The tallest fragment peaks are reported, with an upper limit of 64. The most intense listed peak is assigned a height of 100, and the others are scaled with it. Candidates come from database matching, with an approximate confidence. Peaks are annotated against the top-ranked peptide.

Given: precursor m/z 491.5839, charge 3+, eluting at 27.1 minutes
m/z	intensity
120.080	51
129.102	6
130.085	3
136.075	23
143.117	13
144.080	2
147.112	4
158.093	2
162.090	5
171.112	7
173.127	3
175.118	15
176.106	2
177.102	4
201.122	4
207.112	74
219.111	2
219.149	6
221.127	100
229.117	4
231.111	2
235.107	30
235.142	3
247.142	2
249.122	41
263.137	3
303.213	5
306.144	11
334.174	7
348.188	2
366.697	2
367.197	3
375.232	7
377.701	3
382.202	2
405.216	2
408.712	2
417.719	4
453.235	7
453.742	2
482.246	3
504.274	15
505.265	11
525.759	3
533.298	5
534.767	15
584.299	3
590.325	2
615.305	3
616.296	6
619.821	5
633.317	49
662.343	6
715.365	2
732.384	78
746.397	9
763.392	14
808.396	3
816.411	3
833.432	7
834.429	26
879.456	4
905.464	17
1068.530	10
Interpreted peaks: immonium F 120.080 | immonium Y 136.075 | int. AV-CO 143.117 | y(1)-NH3 158.093 | int. AV 171.112 | y(1) 175.118 | a(2) 207.112 | int. FA 219.111 | b(2) 235.107 | int. VY-CO 235.142 | int. VY 263.137 | y(2) 303.213 | b(3) 306.144 | int. AVY 334.174 | y(6)²⁺ 382.202 | b(4) 405.216 | y(7)-H2O²⁺ 408.712 | y(7)²⁺ 417.719 | y(8)²⁺ 453.235 | y(9)-H2O²⁺ 525.759 | y(4) 533.298 | y(9)²⁺ 534.767 | y(10)²⁺ 584.299 | y(11)²⁺ 619.821 | y(5) 662.343 | y(6) 763.392 | y(7)-H2O 816.411 | y(7) 834.429 | y(8) 905.464 | y(9) 1068.530
Match: SFAVYAATETEKR, 99%
Elemental formula: C65H101N17O22 | Monoisotopic mass: 1471.7307 Da | Precursor error: -0.6 ppm | Explained intensity: 48% | Backbone bonds with an ion: 10 of 12 | Organism: Caenorhabditis elegans | Residues the ladder does not order: S1-F2, T10-E11

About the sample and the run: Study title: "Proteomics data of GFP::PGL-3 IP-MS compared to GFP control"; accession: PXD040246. The material is from Caenorhabditis elegans. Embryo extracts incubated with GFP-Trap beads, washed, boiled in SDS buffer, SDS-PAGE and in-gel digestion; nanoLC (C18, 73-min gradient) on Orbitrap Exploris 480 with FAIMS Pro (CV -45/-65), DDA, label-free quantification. Proteins were proteolysed with trypsin. Fragment spectra were generated by HCD and measured on Orbitrap Exploris 480.